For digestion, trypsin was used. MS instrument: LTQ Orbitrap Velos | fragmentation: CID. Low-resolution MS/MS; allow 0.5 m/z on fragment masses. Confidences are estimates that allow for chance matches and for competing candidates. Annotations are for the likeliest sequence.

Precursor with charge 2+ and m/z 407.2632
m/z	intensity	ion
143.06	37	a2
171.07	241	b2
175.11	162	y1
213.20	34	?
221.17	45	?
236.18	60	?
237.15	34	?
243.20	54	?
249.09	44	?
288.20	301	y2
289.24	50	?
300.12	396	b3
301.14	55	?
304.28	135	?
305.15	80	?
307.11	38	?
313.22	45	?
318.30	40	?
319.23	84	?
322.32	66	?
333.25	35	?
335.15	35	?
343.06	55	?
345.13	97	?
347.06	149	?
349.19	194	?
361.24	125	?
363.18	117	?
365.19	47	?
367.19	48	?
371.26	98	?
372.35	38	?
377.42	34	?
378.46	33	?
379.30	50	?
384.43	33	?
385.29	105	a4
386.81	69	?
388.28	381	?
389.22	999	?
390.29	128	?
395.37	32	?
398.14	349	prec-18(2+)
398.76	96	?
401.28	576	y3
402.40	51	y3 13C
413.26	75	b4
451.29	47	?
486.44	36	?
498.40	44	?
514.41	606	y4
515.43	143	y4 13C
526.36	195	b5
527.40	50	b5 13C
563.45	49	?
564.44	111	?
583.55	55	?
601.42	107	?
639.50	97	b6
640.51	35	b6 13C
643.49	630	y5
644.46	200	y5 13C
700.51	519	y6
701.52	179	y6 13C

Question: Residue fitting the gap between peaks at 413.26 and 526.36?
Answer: They sit 113.10 apart, and that matches leucine or isoleucine (L/I) (residue mass 113.08).

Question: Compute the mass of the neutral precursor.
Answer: Multiplying (m/z − 1.00728) by 2 gives a neutral mass of 812.512 Da.

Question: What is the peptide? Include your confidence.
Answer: LGELLLR (confidence 90%); IGEIILR (confidence 5%)

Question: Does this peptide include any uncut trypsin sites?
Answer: Count: 0.